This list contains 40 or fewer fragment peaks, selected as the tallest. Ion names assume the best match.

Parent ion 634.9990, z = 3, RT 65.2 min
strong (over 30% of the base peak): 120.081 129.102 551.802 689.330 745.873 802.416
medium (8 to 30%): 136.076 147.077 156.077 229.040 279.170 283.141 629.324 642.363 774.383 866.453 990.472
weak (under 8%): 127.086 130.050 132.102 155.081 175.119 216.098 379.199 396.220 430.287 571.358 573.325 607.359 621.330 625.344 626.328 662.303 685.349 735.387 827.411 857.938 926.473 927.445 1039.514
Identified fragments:
y1+: 175.12
y3+: 430.29
y5+: 642.36
y9++: 551.80
y11++: 689.33
y12++: 745.87
y13++: 802.42
y5-NH3+: 625.34
y14-NH3++: 857.94
b2-NH3+: 283.14
b3-NH3+: 396.22
precursor-NH3+++: 629.32
imm(Y): 136.08
Candidate sequences:
1. [Carbamyl]-KQLIC[Carbamidomethyl]DPSYIPDRVR	65%
2. K[Carbamyl]QLIC[Carbamidomethyl]DPSYIPDRVR	15%
3. something unlisted	20%
Measured neutral mass: 1901.975 Da

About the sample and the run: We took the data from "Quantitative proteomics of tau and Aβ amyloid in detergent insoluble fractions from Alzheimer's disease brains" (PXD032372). Sample: Homo sapiens. Conditions of this sample: material: frontal cortex; clinical group: Alzheimer's disease. Enzymatic digestion was performed using Lys-N. Fragmentation was carried out by HCD, with Orbitrap Eclipse as the instrument.